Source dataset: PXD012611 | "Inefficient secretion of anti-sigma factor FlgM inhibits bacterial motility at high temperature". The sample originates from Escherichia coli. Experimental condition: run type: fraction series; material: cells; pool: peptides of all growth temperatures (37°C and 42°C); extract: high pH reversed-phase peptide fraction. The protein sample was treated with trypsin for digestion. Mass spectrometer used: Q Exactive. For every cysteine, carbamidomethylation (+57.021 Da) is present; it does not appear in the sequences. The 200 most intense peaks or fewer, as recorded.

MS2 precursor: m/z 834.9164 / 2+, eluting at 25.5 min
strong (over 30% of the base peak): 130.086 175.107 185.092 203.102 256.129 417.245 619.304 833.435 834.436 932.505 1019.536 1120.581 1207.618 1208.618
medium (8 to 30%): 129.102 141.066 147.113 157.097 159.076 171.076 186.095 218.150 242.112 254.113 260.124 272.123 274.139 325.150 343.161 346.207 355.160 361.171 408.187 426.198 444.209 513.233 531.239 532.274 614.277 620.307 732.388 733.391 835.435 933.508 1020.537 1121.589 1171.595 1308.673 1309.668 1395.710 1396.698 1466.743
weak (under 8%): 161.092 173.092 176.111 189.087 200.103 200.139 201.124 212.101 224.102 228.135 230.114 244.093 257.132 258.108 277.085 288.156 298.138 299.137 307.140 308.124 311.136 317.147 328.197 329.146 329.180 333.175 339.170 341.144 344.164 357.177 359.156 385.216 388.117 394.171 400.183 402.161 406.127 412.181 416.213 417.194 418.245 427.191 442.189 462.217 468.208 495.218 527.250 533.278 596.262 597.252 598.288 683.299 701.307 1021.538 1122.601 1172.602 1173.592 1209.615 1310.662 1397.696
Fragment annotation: 129.102 is y1-H2O; 130.086 is y1-NH3; 141.066 is internal-AS-H2O; 147.113 is y1; 159.076 is internal-AS; 161.092 is internal-ST-CO; 171.076 is internal-ST-H2O; 173.092 is internal-TA; 175.107 is a2; 176.111 is a2 13C; 185.092 is b2-H2O; 186.095 is b2-H2O 13C; 189.087 is internal-ST; 200.103 is internal-AQ; 200.139 is y2-H2O; 201.124 is y2-NH3; 203.102 is b2; 218.150 is y2; 242.112 is internal-TAS-H2O; 256.129 is b3-H2O; 257.132 is b3-H2O 13C; 260.124 is internal-TAS; 274.139 is b3; 288.156 is internal-TSV; 328.197 is y3-H2O; 329.180 is y3-NH3; 333.175 is a4; 343.161 is b4-H2O; 344.164 is b4-H2O 13C; 346.207 is y3; 361.171 is b4; 402.161 is internal-SDAQ; 417.245 is y4; 418.245 is y4 13C; 444.209 is b5-H2O; 462.217 is b5; 531.239 is b6-H2O; 532.274 is y5; 533.278 is y5 13C; 619.304 is y6; 620.307 is y6 13C; 732.388 is y7; 733.391 is y7 13C; 932.505 is y9; 933.508 is y9 13C; 1019.536 is y10; 1020.537 is y10 13C; 1021.538 is y10 13C2; 1120.581 is y11; 1121.589 is y11 13C; 1122.601 is y11 13C2; 1207.618 is y12; 1208.618 is y12 13C; 1209.615 is y12 13C2; 1308.673 is y13; 1309.668 is y13 13C; 1310.662 is y13 13C2; 1466.743 is y15
Ranking:
* TTASTSTSVTLSDAQAK, near certain, 99%
Modified residues: none
Mass error: -1.9 ppm
Share of listed intensity explained: 73%
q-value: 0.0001
Precursor neutral mass: 1667.818 Da
Residues the ladder does not order: V9-T10